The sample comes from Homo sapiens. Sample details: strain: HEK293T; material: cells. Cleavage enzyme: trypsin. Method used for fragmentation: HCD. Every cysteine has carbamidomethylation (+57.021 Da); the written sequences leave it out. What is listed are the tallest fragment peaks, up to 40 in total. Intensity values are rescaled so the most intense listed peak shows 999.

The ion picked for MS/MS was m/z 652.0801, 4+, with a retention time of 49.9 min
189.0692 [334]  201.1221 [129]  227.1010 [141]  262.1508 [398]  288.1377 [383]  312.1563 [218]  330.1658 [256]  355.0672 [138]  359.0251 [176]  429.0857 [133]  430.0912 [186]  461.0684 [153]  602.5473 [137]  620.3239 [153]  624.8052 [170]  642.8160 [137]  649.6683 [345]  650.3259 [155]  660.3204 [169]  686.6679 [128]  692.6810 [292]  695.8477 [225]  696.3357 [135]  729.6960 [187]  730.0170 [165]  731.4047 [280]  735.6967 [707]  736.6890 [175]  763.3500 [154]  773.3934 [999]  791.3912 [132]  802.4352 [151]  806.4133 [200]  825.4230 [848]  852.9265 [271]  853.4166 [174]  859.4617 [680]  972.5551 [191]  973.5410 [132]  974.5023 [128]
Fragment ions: 189.0692 [b2] | 262.1508 [y2] | 288.1377 [b3] | 649.6683 [y19³⁺] | 692.6810 [y20³⁺] | 695.8477 [y13²⁺] | 735.6967 [y21³⁺] | 773.3934 [y22³⁺] | 806.4133 [y23³⁺] | 825.4230 [y24³⁺] | 852.9265 [y16²⁺]
Likeliest peptide: MGVLEEGGKGKEAAGSVRTEEVESR - 90%
Monoisotopic mass: 2604.2813 Da | Error: +3.8 ppm | Bond coverage: 9 of 24 | Organism: Homo sapiens | Measured neutral mass: 2604.291 Da | Order not shown by the fragments: G7-K9, G10-E12, A13-E23, S24-R25